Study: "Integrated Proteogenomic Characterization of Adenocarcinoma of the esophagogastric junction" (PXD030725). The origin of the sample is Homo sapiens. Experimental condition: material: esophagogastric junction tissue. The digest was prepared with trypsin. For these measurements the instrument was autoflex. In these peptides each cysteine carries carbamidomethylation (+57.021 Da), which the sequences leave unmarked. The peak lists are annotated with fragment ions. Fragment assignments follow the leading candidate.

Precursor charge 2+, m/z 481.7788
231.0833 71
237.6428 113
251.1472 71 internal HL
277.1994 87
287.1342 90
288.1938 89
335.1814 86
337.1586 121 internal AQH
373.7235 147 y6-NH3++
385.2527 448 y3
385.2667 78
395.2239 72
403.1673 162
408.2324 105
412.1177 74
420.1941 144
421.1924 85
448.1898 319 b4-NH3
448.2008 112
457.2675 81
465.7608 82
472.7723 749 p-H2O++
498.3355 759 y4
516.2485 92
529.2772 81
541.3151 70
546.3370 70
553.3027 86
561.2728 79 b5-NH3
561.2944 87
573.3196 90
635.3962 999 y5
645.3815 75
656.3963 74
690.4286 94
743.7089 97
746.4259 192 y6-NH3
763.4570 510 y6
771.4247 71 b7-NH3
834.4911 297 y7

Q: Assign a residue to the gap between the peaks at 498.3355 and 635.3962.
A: The gap amounts to 137.0607; the matching residue is histidine (H) at residue mass 137.0589.

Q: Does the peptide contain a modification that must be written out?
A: No.

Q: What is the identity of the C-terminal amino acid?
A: Arginine (R)

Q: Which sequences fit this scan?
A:
1. QAQHLPLR, probability 99%

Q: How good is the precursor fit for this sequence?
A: By calculation the m/z is 481.7802, which means an error of -2.8 ppm.